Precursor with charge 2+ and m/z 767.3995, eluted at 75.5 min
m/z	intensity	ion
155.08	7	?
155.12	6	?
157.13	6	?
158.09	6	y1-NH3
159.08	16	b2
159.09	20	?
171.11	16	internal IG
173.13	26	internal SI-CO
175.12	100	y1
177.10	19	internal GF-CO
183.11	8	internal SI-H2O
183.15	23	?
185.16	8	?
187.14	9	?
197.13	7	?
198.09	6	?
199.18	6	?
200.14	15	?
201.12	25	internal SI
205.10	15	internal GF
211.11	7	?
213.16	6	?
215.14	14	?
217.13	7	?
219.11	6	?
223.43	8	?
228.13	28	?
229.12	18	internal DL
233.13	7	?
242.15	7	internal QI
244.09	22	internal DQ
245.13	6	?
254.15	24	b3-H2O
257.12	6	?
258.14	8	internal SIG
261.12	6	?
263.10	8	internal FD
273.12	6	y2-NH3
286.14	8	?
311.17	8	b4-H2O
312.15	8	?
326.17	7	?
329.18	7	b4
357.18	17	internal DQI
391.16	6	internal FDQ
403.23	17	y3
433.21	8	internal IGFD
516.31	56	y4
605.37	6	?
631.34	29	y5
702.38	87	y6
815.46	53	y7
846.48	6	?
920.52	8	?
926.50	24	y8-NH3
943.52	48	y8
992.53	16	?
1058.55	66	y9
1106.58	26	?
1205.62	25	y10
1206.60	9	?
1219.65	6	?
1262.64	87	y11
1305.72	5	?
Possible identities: {"ASIGFDQIADLLDR": "near certain, 99%"}
Modifications: none
Chemical formula: C67H108N18O23
Calculated mass: 1532.7835 Da
Precursor mass error: +0.6 ppm
Cleavages seen: 11 of 13
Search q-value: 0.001
Precursor neutral mass: 1532.784 Da

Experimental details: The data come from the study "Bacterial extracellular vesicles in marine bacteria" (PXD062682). Survey of bacterial extracellular vesicles (BEVs) in surface waters along a South Pacific Ocean transect, comparing BEV protein cargo with the cellular metaproteome across oceanic provinces (upwelling, transition, gyre, western region). The sample: organism: marine metagenome; setting: surface seawater, about 6 m depth, South Pacific Ocean. Proteolysis: trypsin. Acquisition: HCD on Q Exactive HF.